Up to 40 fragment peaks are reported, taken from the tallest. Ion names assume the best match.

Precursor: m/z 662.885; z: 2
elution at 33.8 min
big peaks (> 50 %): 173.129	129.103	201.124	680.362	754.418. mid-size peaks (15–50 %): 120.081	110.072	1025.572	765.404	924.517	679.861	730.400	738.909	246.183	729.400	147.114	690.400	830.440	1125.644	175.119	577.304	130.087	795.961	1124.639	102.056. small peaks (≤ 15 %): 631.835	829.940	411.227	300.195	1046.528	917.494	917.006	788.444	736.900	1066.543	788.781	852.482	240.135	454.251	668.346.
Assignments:
147.114,y1+
411.227,y3+
754.418,y6+
924.517,y8+
1025.572,y9+
1124.639,y10+
201.124,b2+
300.195,b3+
129.103,y1-H2O+
130.087,y1-NH3+
454.251,y8-NH3++
173.129,a2+
120.081,imm(F)
1125.644,y10+ 13C
Matches:
#1 SIVTGLPFVTYK | firm
Modified residues: none
Molecular formula: C64H101N13O17
Theoretical neutral mass: 1323.7438 Da
Intensity explained: 51%
Cleavages seen: 6 of 11
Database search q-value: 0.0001
Protein: Riboflavin biosynthesis protein RibD (DEACI_2503, A0A8S0WPC9)
Protein's organism: Acididesulfobacillus acetoxydans
Measured neutral mass: 1323.755 Da
Residues the ladder does not order: S1-I2, G5-L6, P7-V9, T10-Y11

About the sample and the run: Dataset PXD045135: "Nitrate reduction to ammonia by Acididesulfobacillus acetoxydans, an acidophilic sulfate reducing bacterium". The sample under study is from Acididesulfobacillus acetoxydans. Sample conditions: strain: DSM 29876; material: cells; medium: anoxic basal medium with glycerol and yeast extract; time: mid-exponential phase; treatment: nitrate as electron acceptor (20 mM nitrate). Enzyme used for proteolysis: trypsin. Instrument: Orbitrap Exploris 480; fragmentation: HCD.